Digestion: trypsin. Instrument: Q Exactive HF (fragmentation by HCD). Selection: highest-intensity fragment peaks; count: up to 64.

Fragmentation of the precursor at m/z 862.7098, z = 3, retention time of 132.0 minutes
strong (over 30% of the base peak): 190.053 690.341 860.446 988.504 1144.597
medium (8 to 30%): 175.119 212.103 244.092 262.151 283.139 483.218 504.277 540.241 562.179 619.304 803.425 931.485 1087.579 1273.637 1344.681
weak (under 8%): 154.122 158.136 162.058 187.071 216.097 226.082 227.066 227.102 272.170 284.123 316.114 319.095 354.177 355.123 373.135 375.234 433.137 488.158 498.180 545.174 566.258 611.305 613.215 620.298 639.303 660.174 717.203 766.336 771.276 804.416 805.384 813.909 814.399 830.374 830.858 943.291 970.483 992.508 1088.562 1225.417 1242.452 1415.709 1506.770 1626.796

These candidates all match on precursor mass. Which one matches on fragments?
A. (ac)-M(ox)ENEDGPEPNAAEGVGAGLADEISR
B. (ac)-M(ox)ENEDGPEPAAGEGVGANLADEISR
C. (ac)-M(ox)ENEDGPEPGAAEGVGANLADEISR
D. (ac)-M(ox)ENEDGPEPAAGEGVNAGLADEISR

Choose A, (ac)-M(ox)ENEDGPEPNAAEGVGAGLADEISR.

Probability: 99%
Peak labels:
a1	162.058
y1	175.119
EG internal	187.071
b1	190.053
PN internal	212.103
EN-CO internal	216.097
EN-H2O internal	226.082
PE internal	227.102
EN internal	244.092
y2	262.151
PNA internal	283.139
GPE internal	284.123
ADE internal	316.114
b2	319.095
PNAA internal	354.177
ENE-H2O internal	355.123
ENE internal	373.135
y3	375.234
b3	433.137
PNAAE internal	483.218
b4-CH4SO	498.180
y4	504.277
PNAAEG internal	540.241
b4	562.179
y5	619.304
b5-NH3	660.174
y6	690.341
b6-NH3	717.203
y7	803.425
y17(2+)	813.909
y8	860.446
y9	931.485
b8-NH3	943.291
y10	988.504
y11	1087.579
y12	1144.597
b11-NH3	1225.417
b11	1242.452
y13	1273.637
y14	1344.681
y15	1415.709
y17	1626.796